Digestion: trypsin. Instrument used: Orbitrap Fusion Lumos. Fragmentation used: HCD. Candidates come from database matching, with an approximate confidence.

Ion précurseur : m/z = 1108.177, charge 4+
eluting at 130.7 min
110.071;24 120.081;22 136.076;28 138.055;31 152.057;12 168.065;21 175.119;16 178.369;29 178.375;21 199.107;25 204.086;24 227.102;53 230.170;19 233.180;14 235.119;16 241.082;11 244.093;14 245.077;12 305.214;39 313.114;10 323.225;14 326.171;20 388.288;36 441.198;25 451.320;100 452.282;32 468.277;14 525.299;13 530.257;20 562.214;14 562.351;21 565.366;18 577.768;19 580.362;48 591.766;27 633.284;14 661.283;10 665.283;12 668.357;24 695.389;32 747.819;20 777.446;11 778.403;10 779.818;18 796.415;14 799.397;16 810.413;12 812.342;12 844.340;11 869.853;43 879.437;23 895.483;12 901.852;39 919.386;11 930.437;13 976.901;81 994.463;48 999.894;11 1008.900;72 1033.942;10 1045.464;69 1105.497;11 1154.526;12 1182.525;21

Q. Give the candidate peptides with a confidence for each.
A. [TMTpro]-FSEMMDHM[Oxidation]GGDEDVDLPEVDGADDDS[Phospho]QDS[Phospho]DDEK[TMTpro]
Certainty: 99%

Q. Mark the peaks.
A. immonium H = 110.071 | immonium F = 120.081 | PE-CO internal = 199.107 | PE internal = 227.102 | QD internal = 244.093 | DE internal = 245.077 | tag ion = 305.214 | DLP internal = 326.171 | PEVD internal = 441.198 | y1 = 451.320 | b1 = 452.282 | y2-H2O = 562.351 | y2 = 580.362 | b7++ = 591.766 | b8++ = 665.283 | b3 = 668.357 | y3 = 695.389 | b11++ = 779.818 | b4 = 799.397 | y4 = 810.413 | b12++ = 844.340 | y5-H3PO4 = 879.437 | b13++ = 901.852 | b5 = 930.437 | y6-H3PO4 = 994.463 | b15-H2O++ = 999.894 | b15++ = 1008.900 | b6 = 1045.464 | a7 = 1154.526 | b7 = 1182.525

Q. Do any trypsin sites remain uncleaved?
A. Missed sites: 0.

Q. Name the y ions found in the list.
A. y1, y2, y3 and y4.

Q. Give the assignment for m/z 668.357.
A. The ion b3 accounts for m/z 668.357: the first 3 residues (FSE), charge 1+.